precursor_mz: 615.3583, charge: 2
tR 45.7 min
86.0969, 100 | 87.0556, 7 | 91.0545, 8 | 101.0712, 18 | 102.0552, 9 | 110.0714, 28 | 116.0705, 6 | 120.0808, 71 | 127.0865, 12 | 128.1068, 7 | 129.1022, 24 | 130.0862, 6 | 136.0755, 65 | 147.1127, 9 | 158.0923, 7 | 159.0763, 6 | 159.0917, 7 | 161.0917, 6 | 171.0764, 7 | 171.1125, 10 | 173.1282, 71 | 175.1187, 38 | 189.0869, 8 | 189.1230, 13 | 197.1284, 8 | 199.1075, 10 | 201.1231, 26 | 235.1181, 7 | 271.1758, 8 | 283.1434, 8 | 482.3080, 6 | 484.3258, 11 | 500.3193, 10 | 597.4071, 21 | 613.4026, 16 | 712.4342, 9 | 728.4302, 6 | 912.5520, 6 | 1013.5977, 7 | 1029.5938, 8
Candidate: TVTSLDLP[Oxidation]VLR
P(correct): 60%
Precursor neutral mass: 1228.702 Da
Ion assignments: 175.1187 = y1, 500.3193 = y4, 613.4026 = y5, 728.4302 = y6, 1029.5938 = y9, 201.1231 = b2, 158.0923 = y1-17, 271.1758 = y2-17, 482.3080 = y4-18, 173.1282 = a2, 161.0917 = int(TS-28), 171.0764 = int(TS-18), 189.0869 = int(TS), 86.0969 = immonium L/I

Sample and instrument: The digesting enzyme was trypsin. MS/MS fragmentation: HCD.